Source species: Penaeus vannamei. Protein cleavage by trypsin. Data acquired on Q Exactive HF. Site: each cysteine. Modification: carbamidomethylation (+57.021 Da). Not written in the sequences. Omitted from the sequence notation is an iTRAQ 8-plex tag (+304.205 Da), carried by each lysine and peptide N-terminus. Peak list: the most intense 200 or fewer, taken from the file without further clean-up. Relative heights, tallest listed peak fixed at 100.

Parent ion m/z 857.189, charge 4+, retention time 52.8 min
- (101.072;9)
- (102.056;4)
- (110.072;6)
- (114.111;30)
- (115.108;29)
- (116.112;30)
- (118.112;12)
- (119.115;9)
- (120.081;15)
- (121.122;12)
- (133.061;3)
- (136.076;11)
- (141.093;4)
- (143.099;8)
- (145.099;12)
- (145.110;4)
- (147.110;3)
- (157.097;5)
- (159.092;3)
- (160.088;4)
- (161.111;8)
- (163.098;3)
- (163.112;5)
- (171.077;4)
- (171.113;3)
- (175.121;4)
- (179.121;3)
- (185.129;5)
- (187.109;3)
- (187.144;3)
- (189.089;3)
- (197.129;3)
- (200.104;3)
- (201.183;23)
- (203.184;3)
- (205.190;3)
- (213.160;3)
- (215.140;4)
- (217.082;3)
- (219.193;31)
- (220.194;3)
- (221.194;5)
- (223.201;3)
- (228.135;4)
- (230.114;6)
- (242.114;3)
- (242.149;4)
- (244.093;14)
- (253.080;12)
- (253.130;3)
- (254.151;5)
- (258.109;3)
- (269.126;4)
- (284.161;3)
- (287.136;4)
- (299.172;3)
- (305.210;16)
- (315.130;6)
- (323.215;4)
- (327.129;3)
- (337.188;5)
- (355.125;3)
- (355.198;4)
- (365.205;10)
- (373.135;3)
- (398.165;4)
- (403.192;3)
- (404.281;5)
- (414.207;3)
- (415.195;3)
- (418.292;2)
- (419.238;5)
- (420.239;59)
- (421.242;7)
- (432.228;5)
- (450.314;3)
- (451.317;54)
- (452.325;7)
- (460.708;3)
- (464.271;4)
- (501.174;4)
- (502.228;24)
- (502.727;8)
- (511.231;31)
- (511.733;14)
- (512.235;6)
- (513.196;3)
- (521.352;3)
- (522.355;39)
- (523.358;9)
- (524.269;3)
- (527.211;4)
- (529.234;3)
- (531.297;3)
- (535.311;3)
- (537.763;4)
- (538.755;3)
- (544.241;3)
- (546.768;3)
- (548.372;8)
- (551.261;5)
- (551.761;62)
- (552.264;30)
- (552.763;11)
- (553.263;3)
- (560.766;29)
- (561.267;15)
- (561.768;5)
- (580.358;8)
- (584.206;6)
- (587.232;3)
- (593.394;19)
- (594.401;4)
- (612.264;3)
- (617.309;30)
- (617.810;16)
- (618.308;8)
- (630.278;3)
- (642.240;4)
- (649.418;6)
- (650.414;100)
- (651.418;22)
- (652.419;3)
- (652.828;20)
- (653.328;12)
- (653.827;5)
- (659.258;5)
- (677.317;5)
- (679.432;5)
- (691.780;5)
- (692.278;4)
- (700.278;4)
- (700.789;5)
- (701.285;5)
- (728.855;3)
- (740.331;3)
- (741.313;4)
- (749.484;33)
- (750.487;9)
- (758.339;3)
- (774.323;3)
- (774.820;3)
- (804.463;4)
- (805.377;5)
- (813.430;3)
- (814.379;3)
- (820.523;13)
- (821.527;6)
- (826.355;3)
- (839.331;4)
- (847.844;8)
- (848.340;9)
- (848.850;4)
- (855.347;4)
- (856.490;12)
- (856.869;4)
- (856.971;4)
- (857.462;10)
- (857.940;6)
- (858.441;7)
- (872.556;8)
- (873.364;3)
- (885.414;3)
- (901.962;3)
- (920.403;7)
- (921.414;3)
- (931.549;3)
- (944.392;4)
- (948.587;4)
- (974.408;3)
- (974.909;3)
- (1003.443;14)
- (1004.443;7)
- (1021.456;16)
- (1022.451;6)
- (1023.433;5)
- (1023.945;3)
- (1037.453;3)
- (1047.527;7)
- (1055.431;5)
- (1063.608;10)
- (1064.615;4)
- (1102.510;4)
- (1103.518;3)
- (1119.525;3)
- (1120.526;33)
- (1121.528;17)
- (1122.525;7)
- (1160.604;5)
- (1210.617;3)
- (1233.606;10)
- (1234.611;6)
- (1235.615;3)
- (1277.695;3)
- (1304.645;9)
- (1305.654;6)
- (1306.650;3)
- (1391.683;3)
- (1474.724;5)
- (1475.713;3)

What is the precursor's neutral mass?
Computed: 3424.727 Da. Method: (m/z − 1.00728) × 4.

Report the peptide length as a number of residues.
It has 27 residues.

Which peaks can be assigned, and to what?
650.41 = y4, 420.24 = b1, 451.32 = y1, 522.36 = y2, 749.48 = y5, 1120.53 = b7, 116.11 = reporter, 114.11 = reporter, 115.11 = reporter, 651.42 = y4 iso1, 593.39 = y3, 1121.53 = b7 iso1, 1021.46 = b6, 305.21 = tag ion, 1003.44 = b6-H2O, 244.09 = int QD, 820.52 = y6, 121.12 = reporter, 118.11 = reporter, 1233.61 = b8, 1063.61 = y8, 750.49 = y5 iso1, 101.07 = Imm-Q, 523.36 = y2 iso1, 119.12 = reporter, 1304.65 = b9, 421.24 = b1 iso1, 1122.53 = b7 iso2, 920.40 = b5, 1004.44 = b6-H2O iso1, 1305.65 = b9 iso1, 315.13 = int DQA, 1234.61 = b8 iso1, 230.11 = int TQ, 1022.45 = b6 iso1, 821.53 = y6 iso1, 185.13 = int LA, 805.38 = b4, 1474.72 = b11-H2O, 157.10 = int VG, 677.32 = b3, 1102.51 = b7-H2O, 228.14 = int AVG, 948.59 = y7, 501.17 = int PCQD, 594.40 = y3 iso1, 215.14 = int TI, 1064.62 = y8 iso1, 269.13 = int QGT-H2O, 171.08 = int ST-H2O, 242.15 = int IQ, 287.14 = int QGT, 102.06 = Imm-E, 258.11 = int QE, 197.13 = int TI-H2O, 931.55 = y7-NH3, 213.16 = int VL, 187.14 = int TI-CO, 921.41 = b5 iso1, 652.42 = y4 iso2, 1306.65 = b9 iso2, 299.17 = int IQG, 373.14 = int QED, 217.08 = int DT, 901.96 = y15-H2O++, 1391.68 = b10, 1103.52 = b7-H2O iso1, 355.13 = int QED-H2O, 1235.62 = b8 iso2, 189.09 = int ST, 1277.70 = y10, 200.10 = int QA, 415.20 = int QGTQ, 171.11 = int AV

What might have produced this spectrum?
1) DPCQDTVLASTIQGTQEDVDQAVGAAK (confidence 99%)